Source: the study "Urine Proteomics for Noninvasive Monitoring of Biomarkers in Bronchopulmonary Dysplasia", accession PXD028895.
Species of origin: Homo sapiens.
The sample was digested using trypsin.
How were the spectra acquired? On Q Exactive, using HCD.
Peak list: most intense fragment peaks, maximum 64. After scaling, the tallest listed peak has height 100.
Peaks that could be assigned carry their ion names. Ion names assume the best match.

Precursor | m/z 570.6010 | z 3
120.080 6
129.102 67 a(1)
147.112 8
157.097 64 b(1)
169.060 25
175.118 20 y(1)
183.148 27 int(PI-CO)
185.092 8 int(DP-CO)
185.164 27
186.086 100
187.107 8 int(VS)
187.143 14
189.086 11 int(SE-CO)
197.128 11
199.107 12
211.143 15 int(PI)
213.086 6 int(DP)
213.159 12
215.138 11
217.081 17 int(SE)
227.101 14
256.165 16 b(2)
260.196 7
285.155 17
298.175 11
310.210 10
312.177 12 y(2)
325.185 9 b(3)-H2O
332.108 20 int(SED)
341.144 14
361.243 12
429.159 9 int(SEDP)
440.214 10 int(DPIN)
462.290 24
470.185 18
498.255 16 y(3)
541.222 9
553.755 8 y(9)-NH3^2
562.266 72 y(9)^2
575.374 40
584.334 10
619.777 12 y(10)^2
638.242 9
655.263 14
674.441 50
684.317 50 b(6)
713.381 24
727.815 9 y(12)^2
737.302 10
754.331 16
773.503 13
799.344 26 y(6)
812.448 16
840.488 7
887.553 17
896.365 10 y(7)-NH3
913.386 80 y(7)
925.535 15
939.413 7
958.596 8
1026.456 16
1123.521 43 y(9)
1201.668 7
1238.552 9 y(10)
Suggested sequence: (+43.01)-LVSEDPINDGEWHR [fairly high]
Calculated monoisotopic mass: 1708.7805 Da; Explained intensity: 50%; Bond coverage: 10 of 13; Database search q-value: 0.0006; Neutral mass: 1708.781 Da; Residues whose order the peaks leave open: S3-E4, D9-E11